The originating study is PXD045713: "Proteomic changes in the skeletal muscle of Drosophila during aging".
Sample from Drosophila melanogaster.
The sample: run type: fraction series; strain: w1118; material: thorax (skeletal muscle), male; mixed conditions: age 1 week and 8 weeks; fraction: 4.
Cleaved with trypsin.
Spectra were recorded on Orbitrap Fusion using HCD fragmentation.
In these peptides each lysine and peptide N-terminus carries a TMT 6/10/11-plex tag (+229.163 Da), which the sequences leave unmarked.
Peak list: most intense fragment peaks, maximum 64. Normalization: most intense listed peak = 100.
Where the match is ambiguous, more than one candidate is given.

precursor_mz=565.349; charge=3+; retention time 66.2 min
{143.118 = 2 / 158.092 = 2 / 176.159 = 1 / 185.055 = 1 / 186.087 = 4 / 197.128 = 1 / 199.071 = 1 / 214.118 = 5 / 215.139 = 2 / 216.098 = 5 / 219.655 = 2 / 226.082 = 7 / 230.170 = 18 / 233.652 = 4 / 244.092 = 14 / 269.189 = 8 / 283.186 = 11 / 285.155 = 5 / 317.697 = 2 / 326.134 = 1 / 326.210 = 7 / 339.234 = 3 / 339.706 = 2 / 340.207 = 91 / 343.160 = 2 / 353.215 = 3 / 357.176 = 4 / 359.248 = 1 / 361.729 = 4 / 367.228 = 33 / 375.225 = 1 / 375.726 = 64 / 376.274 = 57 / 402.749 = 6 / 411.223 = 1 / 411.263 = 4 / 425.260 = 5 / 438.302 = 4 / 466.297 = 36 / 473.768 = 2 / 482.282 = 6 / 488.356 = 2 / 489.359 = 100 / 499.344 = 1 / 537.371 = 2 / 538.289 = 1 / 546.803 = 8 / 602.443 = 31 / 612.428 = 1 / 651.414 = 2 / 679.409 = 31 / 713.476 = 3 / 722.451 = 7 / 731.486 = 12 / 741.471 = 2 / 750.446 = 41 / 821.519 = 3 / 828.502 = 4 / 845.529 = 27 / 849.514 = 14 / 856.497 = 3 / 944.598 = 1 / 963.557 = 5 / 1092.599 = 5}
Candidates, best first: {"HVVNAVNEILK": "firm"}
Modified residues: only the fixed ones; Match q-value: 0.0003; Source protein: transketolase (Tkt, Q9VHN7); Taxon: Drosophila melanogaster; Stretches of unproven order: none
Ion assignments:
* 158.092 = internal NA-CO
* 186.087 = internal NA
* 214.118 = internal VN
* 216.098 = internal NE-CO
* 226.082 = internal NE-H2O
* 230.170 = intact tag
* 233.652 = b2^2+
* 244.092 = internal NE
* 283.186 = b3^2+
* 285.155 = internal VNA
* 339.234 = a1
* 340.207 = b4^2+
* 343.160 = internal VNE
* 357.176 = internal NEI
* 359.248 = y1-NH3
* 367.228 = b1
* 375.726 = b5^2+
* 376.274 = y1
* 425.260 = b6^2+
* 438.302 = a2
* 466.297 = b2
* 473.768 = b7-NH3^2+
* 482.282 = b7^2+
* 489.359 = y2
* 537.371 = a3
* 538.289 = b8-NH3^2+
* 546.803 = b8^2+
* 602.443 = y3
* 651.414 = a4
* 679.409 = b4
* 713.476 = y4-H2O
* 722.451 = a5
* 731.486 = y4
* 750.446 = b5
* 821.519 = a6
* 828.502 = y5-NH3
* 845.529 = y5
* 849.514 = b6
* 944.598 = y6
* 963.557 = b7
* 1092.599 = b8